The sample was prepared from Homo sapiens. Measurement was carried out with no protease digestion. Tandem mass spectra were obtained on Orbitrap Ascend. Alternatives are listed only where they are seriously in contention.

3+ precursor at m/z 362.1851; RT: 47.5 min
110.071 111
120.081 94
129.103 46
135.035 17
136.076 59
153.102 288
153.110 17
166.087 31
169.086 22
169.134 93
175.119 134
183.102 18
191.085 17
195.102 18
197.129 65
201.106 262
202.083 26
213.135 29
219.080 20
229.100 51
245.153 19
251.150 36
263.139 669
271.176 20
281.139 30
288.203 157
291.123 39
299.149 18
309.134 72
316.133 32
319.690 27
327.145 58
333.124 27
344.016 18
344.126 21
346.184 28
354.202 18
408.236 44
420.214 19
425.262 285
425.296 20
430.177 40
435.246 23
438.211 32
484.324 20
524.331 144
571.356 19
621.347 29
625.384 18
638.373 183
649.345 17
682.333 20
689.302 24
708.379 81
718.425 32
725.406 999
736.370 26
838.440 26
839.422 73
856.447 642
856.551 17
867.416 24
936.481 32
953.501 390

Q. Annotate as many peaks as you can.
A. y1 175.119, y2 288.203, y3 425.262, y3^2 213.135, y4 524.331, y5 638.373, y5^2 319.690, y6 725.406, y7 856.447, y8 953.501, b2 229.100, y2-17 271.176, y3-17 408.236, y5-17 621.347, y6-17 708.379, y6-18^2 354.202, y7-18 838.440, y7-17 839.422, y7-17^2 420.214, y8-17 936.481, a2 201.106, MS-28 internal 191.085, SN internal 202.083, MS internal 219.080, HL internal 251.150, PMS internal 316.133, MSN internal 333.124, PMSN internal 430.177, SNVH internal 438.211, Imm-H 110.071

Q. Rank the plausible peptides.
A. MPMSNVHLR [very high]

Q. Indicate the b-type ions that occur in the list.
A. b2.

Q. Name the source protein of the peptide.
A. Aldehyde oxidase (AOX1, Q06278), residues 1065 to 1073.

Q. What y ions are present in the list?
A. y1, y2, y3, y4, y5, y6, y7 and y8.

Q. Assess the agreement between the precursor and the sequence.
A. Referenced to the computed m/z of 362.1845, the error is +1.6 ppm.